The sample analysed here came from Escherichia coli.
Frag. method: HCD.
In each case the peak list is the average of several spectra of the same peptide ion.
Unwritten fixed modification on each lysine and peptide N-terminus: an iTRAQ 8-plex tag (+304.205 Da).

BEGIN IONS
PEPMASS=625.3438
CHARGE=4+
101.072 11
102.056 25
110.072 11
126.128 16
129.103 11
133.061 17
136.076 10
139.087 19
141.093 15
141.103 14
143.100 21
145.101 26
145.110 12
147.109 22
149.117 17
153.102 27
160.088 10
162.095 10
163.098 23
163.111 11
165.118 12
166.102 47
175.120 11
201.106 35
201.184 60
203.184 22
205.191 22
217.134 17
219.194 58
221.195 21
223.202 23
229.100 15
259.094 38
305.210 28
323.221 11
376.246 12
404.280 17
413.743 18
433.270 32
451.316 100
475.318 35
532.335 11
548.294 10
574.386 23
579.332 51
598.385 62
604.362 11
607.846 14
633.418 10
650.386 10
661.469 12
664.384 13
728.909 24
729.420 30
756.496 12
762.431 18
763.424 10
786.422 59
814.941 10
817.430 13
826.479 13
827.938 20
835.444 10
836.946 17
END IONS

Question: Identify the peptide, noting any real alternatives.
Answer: QVTGVRPN(deam)GLEDTPMFK (confidence 99%)

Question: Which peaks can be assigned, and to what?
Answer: 101.072 = immonium Q, 102.056 = immonium E, 305.210 = cleaved tag, 413.743 = y4++, 433.270 = b1, 451.316 = y1, 532.335 = b2, 579.332 = b8++, 598.385 = y2, 607.846 = b9++, 664.384 = b10++, 728.909 = b11++, 729.420 = y3, 786.422 = b12++, 826.479 = y4, 827.938 = b13-H2O++, 836.946 = b13++

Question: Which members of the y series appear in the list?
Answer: y1, y2, y3 and y4.

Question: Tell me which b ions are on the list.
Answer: b1, b2, b8, b9, b10, b11, b12 and b13.

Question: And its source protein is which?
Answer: Multidrug resistance protein MdtF (mdtF, P37637), residues 710 to 726.